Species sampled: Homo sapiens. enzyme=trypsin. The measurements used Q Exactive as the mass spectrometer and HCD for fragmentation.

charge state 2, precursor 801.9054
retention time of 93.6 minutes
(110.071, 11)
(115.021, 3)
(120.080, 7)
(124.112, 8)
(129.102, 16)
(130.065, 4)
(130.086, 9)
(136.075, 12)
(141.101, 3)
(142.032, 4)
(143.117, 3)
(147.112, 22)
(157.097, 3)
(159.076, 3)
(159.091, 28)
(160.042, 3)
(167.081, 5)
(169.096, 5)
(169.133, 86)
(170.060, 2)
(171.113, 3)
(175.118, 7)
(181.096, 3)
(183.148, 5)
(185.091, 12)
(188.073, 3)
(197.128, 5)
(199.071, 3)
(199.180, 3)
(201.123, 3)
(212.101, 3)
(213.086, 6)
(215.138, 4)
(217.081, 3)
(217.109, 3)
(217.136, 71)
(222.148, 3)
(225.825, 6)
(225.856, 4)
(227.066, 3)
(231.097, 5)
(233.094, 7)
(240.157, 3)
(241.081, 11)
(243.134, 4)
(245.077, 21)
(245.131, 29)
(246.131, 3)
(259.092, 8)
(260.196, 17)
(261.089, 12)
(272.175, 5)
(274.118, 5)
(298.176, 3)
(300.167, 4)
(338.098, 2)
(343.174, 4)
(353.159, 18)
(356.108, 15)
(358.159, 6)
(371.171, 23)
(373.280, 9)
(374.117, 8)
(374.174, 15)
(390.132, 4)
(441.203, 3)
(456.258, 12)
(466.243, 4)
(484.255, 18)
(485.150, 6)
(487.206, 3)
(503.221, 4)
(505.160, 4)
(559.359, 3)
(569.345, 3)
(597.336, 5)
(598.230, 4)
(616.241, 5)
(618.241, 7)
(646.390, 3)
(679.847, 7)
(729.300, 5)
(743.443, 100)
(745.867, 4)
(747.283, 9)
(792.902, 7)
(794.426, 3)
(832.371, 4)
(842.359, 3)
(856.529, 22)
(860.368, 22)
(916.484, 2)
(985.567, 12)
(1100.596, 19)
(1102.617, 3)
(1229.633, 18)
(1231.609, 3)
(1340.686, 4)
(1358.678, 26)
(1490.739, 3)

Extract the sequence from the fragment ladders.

The 2+ precursor ion, m/z 801.9054, has neutral mass 1601.796 Da.

For the y series, read from the C-terminus and start from water plus a proton (19.018):
y1 147.112: +128.094 = K
y2 260.196: +113.084 = L/I
y3 373.280: +113.084 = L/I
y4 559.359: +186.079 = W
y5 646.390: +87.031 = S
y6 743.443: +97.053 = P
y7 856.529: +113.086 = L/I
y8 985.567: +129.038 = E
y9 1100.596: +115.029 = D
y10 1229.633: +129.037 = E
y11 1358.678: +129.045 = E
Subtracting the last y ion from MH+: 244.13 = possibly F + P, or L/I + M

Here is the b series, read from the N-terminus and starting from a proton (1.007):
b2 245.131: +244.124 = possibly F + P, or L/I + M
b3 374.174: +129.043 = E
b5 618.241: +244.067 = possibly D + E
b6 747.283: +129.042 = E
b7 860.368: +113.085 = L/I

Combined: <244.124>EEDELPSWLLK. These steps give only the mass of each gap. I and L are not distinguished.

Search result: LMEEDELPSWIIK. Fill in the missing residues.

244.124 Da is LM, whose residues add up to 244.125.
The whole peptide comes to 1601.801 Da, against 1601.796 measured.

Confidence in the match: secure, 99%
Peak labels: {"y1-H2O": 129.102, "y1-NH3": 130.086, "y1": 147.112, "internal PS-CO": 157.097, "immonium W": 159.091, "internal PS-H2O": 167.081, "internal PS": 185.091, "internal EL-CO": 215.138, "internal ED-CO": 217.081, "a2": 217.136, "internal ED-H2O": 227.066, "internal EE-CO": 231.097, "internal ME-CO": 233.094, "internal EE-H2O": 241.081, "internal EL": 243.134, "internal ED": 245.077, "b2": 245.131, "internal EE": 259.092, "y2": 260.196, "internal ME": 261.089, "internal WI-CO": 272.175, "internal SW": 274.118, "internal LPS": 298.176, "internal WI": 300.167, "internal PSW-H2O": 353.159, "internal EED-H2O": 356.108, "internal DEL": 358.159, "internal PSW": 371.171, "y3": 373.280, "internal EED": 374.117, "b3": 374.174, "internal MEE": 390.132, "internal LPSW": 484.255, "internal MEED": 505.160, "y4": 559.359, "internal PSWII": 597.336, "b5": 618.241, "y5": 646.390, "y11++": 679.847, "y6": 743.443, "b6": 747.283, "precursor-H2O++": 792.902, "a7": 832.371, "b7-H2O": 842.359, "y7": 856.529, "b7": 860.368, "y8": 985.567, "y9": 1100.596, "y10": 1229.633, "y11": 1358.678}